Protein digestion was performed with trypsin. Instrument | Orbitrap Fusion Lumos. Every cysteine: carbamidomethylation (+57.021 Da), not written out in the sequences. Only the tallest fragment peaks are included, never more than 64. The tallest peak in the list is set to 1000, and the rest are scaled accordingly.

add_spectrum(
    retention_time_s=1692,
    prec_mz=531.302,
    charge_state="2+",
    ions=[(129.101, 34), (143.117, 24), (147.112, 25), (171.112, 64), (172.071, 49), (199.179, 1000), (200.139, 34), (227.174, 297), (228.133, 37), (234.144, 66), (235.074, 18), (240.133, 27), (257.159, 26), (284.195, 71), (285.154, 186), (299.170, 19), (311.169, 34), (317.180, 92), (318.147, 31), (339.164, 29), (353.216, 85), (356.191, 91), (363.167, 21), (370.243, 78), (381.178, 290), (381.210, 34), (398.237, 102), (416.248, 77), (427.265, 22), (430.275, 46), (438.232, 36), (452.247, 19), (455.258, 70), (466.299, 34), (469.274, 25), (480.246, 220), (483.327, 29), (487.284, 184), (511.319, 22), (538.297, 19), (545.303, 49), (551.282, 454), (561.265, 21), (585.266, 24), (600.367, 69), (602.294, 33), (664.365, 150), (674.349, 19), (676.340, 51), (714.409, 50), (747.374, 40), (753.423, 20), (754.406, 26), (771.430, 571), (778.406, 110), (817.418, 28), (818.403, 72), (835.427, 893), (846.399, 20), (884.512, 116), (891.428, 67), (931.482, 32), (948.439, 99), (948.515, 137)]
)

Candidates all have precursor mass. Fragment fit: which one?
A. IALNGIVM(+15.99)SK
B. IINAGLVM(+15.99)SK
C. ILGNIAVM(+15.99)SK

Best fit: C
Matching b and y ions: 6 for A, 8 for B and 13 for C.

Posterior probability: 0.99
Explained peaks: {"y1+ +K": 147.112, "y2+ +S": 234.144, "y3+ +M(+15.99)": 381.178, "y4+ +V": 480.246, "y5+ +A": 551.282, "y6+ +I": 664.365, "y7+ +N": 778.406, "y8+ +G": 835.427, "y9+ +L": 948.515, "b2+ +IL": 227.174, "b3+ +G": 284.195, "b4+ +N": 398.237, "b5+ +I": 511.319, "y1-H2O+": 129.101, "y3-CH4SO+": 317.180, "y3-H2O+": 363.167, "y4-CH4SO+": 416.248, "y5-CH4SO+": 487.284, "y6-CH4SO+": 600.367, "y7-CH4SO+": 714.409, "y8-CH4SO+": 771.430, "y8-H2O+": 817.418, "y8-NH3+": 818.403, "y9-CH4SO+": 884.512, "y9-NH3+": 931.482, "b4-NH3+": 381.210, "a2+": 199.179, "a4+": 370.243, "a5+": 483.327, "int GN": 172.071, "int M(+15.99)S": 235.074, "int LGN": 285.154, "int NIA": 299.170, "int AVM(+15.99)": 318.147, "int GNIA": 356.191}
Probably mixed in: IGGSAMDAIAR, charge 2, m/z 531.27; its peaks: b2+ 171.112, b3+ 228.133, y4+ 430.275, y5+ 545.303, y6+ 676.340, y7+ 747.374, y9+ 891.428